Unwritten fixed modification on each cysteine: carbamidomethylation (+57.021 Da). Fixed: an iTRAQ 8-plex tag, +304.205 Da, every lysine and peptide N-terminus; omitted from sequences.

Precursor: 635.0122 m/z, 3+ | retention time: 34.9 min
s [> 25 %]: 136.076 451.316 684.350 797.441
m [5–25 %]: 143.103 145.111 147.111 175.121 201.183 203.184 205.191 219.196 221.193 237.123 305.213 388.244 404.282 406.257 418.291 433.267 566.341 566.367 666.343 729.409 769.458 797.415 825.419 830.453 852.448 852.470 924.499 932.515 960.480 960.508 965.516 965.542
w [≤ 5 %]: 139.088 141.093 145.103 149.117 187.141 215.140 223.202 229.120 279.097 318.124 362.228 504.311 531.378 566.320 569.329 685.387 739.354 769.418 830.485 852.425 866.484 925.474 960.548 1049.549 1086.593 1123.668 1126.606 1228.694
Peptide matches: {"TYDLYITYDK": "very strong"}
PTMs: only the fixed ones
Calculated mass: 1902.0236 Da
Cleavages seen: 9 of 9
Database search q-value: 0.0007
Organism: Felis catus
Observed mass: 1902.015 Da
Order not fixed by the main ion series: none
Peak annotations:
684.35: b3
136.08: Y immonium
451.32: y1
797.44: b4
960.51: b5
566.34: y2
305.21: intact tag
406.26: b1
830.45: y4
729.41: y3
666.34: b3-H2O
215.14: internal-IT
569.33: b2
279.10: internal-YD
229.12: internal-DL

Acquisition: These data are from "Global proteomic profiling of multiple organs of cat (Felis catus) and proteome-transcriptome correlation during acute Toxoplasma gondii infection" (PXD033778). Sample from Felis catus. Experimental condition: time: 7 days post-infection. Proteins were cut into peptides with trypsin. These spectra were measured on TripleTOF 5600.